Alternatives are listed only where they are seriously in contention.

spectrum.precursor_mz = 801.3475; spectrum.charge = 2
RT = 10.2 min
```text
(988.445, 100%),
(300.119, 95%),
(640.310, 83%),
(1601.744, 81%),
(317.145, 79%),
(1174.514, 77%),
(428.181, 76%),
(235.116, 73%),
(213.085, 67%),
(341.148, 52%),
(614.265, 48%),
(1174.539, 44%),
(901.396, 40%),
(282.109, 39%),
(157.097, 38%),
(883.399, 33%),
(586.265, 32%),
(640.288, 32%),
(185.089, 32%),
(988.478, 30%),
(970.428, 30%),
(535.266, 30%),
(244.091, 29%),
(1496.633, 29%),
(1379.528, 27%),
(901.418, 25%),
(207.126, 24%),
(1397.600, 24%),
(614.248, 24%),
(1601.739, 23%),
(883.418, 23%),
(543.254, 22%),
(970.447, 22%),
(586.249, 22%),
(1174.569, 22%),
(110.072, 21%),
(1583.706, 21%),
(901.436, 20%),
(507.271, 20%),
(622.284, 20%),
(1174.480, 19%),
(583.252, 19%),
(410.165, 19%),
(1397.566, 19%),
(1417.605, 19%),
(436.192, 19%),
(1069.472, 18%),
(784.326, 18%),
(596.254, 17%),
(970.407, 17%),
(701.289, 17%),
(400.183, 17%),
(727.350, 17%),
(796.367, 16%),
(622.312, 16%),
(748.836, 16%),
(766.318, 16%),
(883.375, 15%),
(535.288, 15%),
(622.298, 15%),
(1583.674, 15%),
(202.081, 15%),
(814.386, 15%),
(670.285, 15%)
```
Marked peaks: [(543.254, "y5+"), (640.310, "y6+"), (727.350, "y7+"), (901.396, "y9+"), (988.445, "y10+"), (1174.514, "y11+"), (1417.605, "y13+"), (185.089, "b2+"), (300.119, "b3+"), (428.181, "b4+"), (614.265, "b5+"), (701.289, "b6+"), (1397.566, "b13+"), (1496.633, "b14+"), (748.836, "b14++"), (622.298, "y6-H2O+"), (796.367, "y8-H2O+"), (883.399, "y9-H2O+"), (970.428, "y10-H2O+"), (282.109, "b3-H2O+"), (410.165, "b4-H2O+"), (596.254, "b5-H2O+"), (157.097, "a2+"), (400.183, "a4+"), (586.265, "a5+"), (202.081, "SN internal"), (341.148, "PDQ internal"), (436.192, "PHSN internal"), (535.266, "PHSNV internal"), (110.072, "immonium H")]
Call: SPDQWSSSSPHSNVS
Probability correct: 99%
Theoretical neutral mass: 1600.6754 Da
Precursor mass error: +3.2 ppm
Intensity explained: 53%
Cleavages seen: 10 of 14
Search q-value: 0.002
Neutral mass: 1600.680 Da
Residues the ladder does not order: S1-P2, H11-N13

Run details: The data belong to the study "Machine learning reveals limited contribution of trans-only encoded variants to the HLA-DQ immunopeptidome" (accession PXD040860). The sample is from Homo sapiens. Recorded for this sample: run type: fraction series; strain: IHW09090; material: HLA-homozygous B lymphoblastoid cells; medium: RPMI with 15% fetal bovine serum and sodium pyruvate; extract: HLA-DQ-bound peptides (SPVL3 antibody affinity eluate); fraction: RP-HPLC fraction 16. These are peptides measured without any protease digest. The instrument was TripleTOF 5600.